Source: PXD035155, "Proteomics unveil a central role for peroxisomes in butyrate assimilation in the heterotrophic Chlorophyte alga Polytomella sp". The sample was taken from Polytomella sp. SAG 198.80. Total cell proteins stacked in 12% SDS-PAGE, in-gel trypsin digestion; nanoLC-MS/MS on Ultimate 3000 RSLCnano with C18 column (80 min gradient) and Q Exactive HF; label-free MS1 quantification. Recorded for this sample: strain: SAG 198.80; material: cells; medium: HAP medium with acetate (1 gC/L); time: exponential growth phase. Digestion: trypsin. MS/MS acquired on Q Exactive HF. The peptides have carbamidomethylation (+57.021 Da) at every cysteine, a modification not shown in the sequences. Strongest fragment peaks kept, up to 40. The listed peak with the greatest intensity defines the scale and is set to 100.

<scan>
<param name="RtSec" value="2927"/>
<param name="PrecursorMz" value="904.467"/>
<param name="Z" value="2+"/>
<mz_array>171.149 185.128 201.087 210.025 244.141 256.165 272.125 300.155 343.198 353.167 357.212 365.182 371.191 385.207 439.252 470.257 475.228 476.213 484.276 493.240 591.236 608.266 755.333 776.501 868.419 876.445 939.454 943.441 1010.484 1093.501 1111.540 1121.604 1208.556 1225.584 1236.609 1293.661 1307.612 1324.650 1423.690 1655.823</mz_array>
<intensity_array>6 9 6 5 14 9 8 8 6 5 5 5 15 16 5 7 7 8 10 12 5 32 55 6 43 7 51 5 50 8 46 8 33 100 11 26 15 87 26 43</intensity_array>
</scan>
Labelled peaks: y2 365.182; y3 493.240; y4 608.266; y5 755.333; y6 868.419; y7 939.454; y8 1010.484; y9 1111.540; y10 1225.584; y11 1324.650; b2 185.128; b3 256.165; b4 385.207; b5 484.276; y3-H2O 475.228; y3-NH3 476.213; y4-NH3 591.236; y10-NH3 1208.556; a4 357.212; internal AE 201.087; internal AAE 272.125; internal AEV 300.155; internal AAEV 371.191
ID: IAAEVVNTAALFDQW(+31.99)K
Chance of being right: 90%
Chemical formula: C82H126N20O26
Theoretical neutral mass: 1806.9152 Da
Bond coverage: 13 of 15
Protein: Aspartate aminotransferase (PPAR00522_LOCUS18601, A0A7S0YPE3)
Protein positions: 341-356
Measured neutral mass: 1806.919 Da
Stretches of unproven order: I1-A2, W15-K16